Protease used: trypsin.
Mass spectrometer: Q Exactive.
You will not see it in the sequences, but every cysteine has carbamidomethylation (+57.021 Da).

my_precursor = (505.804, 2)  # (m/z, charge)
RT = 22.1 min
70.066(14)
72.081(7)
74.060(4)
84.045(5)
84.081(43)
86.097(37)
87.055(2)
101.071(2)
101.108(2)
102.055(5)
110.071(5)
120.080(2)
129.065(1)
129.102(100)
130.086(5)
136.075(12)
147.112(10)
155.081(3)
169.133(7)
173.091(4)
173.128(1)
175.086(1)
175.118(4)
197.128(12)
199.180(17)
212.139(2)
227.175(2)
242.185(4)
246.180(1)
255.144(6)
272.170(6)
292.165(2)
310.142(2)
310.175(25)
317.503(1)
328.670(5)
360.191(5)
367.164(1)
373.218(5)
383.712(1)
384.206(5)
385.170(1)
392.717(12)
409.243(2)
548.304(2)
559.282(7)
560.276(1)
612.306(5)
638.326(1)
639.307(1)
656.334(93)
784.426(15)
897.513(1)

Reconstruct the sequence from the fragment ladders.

The 2+ precursor ion, m/z 505.804, has neutral mass 1009.593 Da.

The y ladder begins at 19.018 (water plus a proton) and is read from the C-terminus:
y1 175.118: +156.100 = R
y2 272.170: +97.052 = P
y3 373.218: +101.048 = T
y? 559.282: +186.064 = tentatively W, or A + D, or E + G, order unknown
y? 656.334: +97.052 = P
y? 784.426: +128.092 = K
y? 897.513: +113.087 = L/I
Subtract the last y ion from the whole peptide (MH+): 113.09 = L/I

Partial sequence: LLKP{186.064}TPR. Read L as L or I.

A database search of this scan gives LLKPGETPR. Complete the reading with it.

- GE: calculated 186.064, observed 186.064
The whole peptide comes to 1009.592 Da, against 1009.593 measured.

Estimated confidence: confident, 99%
Peak annotations: 70.066 (immonium P) | 74.060 (immonium T) | 84.045 (immonium E-18) | 84.081 (immonium K-17) | 86.097 (immonium L/I) | 101.108 (immonium K) | 102.055 (immonium E) | 155.081 (internal-PG) | 175.118 (y1) | 199.180 (a2) | 227.175 (b2) | 242.185 (internal-LK) | 255.144 (y2-17) | 272.170 (y2) | 328.670 (y6^2) | 373.218 (y3) | 383.712 (y7-18^2) | 384.206 (y7-17^2) | 385.170 (internal-PGET) | 392.717 (y7^2) | 559.282 (y5) | 638.326 (y6-18) | 639.307 (y6-17) | 656.334 (y6) | 784.426 (y7) | 897.513 (y8)